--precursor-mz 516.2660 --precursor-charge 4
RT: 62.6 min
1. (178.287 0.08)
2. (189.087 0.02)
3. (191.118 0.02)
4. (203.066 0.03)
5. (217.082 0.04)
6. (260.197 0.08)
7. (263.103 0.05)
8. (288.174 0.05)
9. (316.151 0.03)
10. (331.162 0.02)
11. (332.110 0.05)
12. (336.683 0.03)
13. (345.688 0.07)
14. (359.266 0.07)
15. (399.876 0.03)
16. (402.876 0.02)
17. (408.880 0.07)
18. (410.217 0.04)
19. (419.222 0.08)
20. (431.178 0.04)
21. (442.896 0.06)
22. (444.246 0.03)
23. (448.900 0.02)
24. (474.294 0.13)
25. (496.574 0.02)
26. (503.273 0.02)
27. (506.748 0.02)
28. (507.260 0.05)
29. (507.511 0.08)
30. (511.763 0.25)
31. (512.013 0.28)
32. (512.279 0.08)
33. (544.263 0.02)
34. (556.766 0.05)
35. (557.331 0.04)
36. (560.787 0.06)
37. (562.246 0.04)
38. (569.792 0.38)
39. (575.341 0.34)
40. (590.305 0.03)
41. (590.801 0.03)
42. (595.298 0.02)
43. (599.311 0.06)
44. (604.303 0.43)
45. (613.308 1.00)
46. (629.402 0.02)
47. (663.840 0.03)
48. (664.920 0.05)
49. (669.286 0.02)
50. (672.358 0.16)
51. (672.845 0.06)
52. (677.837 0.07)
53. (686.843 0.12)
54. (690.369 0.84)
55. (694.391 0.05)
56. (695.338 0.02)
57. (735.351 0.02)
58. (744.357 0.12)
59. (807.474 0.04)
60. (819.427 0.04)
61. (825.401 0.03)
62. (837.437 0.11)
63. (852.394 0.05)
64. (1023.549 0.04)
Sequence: SDKIIHLTDDSFDTDVLK (0.99)
Precursor error: +4.0 ppm
Matched intensity: 85%
Bond coverage: 14 of 17
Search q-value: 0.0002
Protein match: Thioredoxin 1 (trxA, P0AA27)
Position in protein: 2-19
Species: Escherichia coli
Measured neutral mass: 2061.035 Da
Residues whose order the peaks leave open: S1-D2, T8-D9, L17-K18
What each peak is:
189.087  int. TD-CO
203.066  b2
217.082  int. TD
260.197  y2
263.103  int. FD
288.174  y5²⁺
316.151  int. TDV
331.162  b3
332.110  int. TDD
336.683  y6-H2O²⁺
345.688  y6²⁺
359.266  y3
410.217  y7-H2O²⁺
419.222  y7²⁺
431.178  int. DTDV
444.246  b4
474.294  y4
496.574  b13³⁺
503.273  b9-H2O²⁺
511.763  p-H2O⁴⁺
512.013  p-NH3⁴⁺
512.279  b9²⁺
557.331  b5
560.787  b10-H2O²⁺
569.792  b10²⁺
575.341  y5
604.303  b11-H2O²⁺
613.308  b11²⁺
672.358  y6-H2O
677.837  b12-H2O²⁺
686.843  b12²⁺
690.369  y6
694.391  b6
735.351  b13-H2O²⁺
744.357  b13²⁺
807.474  b7
819.427  y7-H2O
837.437  y7
852.394  b15²⁺
1023.549  b9

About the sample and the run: The sample comes from Escherichia coli. Sample conditions: fraction: peptide SEC fraction 9. Digestion was done with trypsin. Fragment spectra were generated by HCD and measured on Orbitrap Fusion Lumos.